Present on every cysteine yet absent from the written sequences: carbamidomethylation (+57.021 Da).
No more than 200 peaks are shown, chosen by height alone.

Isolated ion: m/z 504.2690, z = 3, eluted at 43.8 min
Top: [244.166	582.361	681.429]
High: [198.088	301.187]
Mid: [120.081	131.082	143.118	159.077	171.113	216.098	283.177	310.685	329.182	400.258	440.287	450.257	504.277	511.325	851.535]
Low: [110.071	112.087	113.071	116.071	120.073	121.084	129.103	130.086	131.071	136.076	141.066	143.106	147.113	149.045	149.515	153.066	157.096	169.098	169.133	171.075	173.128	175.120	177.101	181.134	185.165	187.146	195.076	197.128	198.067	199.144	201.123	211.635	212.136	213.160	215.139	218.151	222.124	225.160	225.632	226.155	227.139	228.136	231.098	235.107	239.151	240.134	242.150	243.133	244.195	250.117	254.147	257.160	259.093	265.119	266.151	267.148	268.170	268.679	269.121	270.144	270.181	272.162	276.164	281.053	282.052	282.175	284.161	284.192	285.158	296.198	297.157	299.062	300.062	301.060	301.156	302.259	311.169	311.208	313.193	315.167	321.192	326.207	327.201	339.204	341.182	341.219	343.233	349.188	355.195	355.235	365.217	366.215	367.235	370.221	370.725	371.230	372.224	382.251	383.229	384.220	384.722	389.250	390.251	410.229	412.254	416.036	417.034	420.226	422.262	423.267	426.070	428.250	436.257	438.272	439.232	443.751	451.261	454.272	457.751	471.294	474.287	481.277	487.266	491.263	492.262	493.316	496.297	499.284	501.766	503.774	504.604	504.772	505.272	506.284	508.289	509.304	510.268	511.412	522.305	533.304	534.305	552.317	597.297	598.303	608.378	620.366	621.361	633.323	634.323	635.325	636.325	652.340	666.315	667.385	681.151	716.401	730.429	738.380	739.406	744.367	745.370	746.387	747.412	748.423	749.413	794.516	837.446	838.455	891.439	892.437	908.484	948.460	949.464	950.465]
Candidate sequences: {"RVGHIGFFSATYR": "high, 90%"}
Mods: none
Calculated monoisotopic mass: 1509.7841 Da
Matched intensity: 12%
Bonds covered: 9 of 12
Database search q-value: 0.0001
Protein: Arsenite methyltransferase (Esi_0180_0016, D7FNT5)
Protein positions: 314-326
Organism: Ectocarpus siliculosus
Identified fragments:
110.07	imm(H)
112.09	imm(R-NH3)
120.08	imm(F)
121.08	imm(F) isotope
136.08	imm(Y)
175.12	y1
225.63	b4 2+
239.15	b2-NH3
282.18	b5 2+
310.69	b6 2+
313.19	b3
384.22	b7 2+
384.72	b7 2+ isotope
422.26	a4
423.27	a4 isotope
439.23	y3
450.26	b4
451.26	b4 isotope
457.75	b8 2+
492.26	y4-H2O
510.27	y4
597.30	y5
598.30	y5 isotope
620.37	b6
744.37	y6
745.37	y6 isotope
749.41	b7-H2O
891.44	y7
892.44	y7 isotope
948.46	y8
949.46	y8 isotope
950.47	y8 2nd isotope

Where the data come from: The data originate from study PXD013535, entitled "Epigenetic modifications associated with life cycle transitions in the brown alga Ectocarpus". Organism of origin: Ectocarpus siliculosus. Sample details: strain: Ec32; material: histones from isolated nuclei; extract: acid-extracted histones, SDS-PAGE gel band, protease digest. Digestion enzyme: trypsin. Setup: Q Exactive HF-X, HCD.